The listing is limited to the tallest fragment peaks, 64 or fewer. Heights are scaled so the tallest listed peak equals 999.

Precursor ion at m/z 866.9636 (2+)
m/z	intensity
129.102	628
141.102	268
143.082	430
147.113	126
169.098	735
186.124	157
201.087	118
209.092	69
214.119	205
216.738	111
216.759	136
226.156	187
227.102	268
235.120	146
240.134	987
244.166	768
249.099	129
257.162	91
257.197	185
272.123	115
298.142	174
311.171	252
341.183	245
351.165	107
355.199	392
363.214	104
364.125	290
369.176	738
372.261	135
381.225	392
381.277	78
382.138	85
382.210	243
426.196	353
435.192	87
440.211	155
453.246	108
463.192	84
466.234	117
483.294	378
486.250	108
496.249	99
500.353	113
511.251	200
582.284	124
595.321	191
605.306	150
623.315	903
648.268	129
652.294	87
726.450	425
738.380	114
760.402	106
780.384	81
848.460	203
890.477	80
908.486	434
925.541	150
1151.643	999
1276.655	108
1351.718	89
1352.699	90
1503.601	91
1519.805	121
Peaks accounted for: 147.113 [y1] | 244.166 [y2] | 372.261 [y3] | 500.353 [y4] | 726.450 [y6] | 925.541 [y8] | 1151.643 [y10] | 1351.718 [y12] | 1519.805 [y14] | 760.402 [y14++] | 143.082 [b2] | 214.119 [b3] | 311.171 [b4] | 382.210 [b5] | 453.246 [b6] | 582.284 [b7] | 129.102 [y1-H2O] | 226.156 [y2-H2O] | 186.124 [a3] | 240.134 [int. AAP] | 272.123 [int. AAE] | 298.142 [int. AEP] | 355.199 [int. PEK] | 369.176 [int. PAAE] | 426.196 [int. PEAQ] | 483.294 [int. PEKK] | 652.294 [int. PEAQPE]
Assignment: AAAPAAEPEAQPEKKPK
Assignment confidence: very strong, 99%
Modified residues: none | Formula: C76H125N21O25 | Mass error: -1.7 ppm | Share of listed intensity explained: 55% | Backbone bonds with an ion: 12 of 16

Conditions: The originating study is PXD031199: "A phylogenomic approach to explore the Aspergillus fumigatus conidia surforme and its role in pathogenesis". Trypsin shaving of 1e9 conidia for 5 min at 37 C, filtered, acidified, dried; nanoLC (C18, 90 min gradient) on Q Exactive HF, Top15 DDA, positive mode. Enzyme used for proteolysis: trypsin. Which instrument? Q Exactive HF.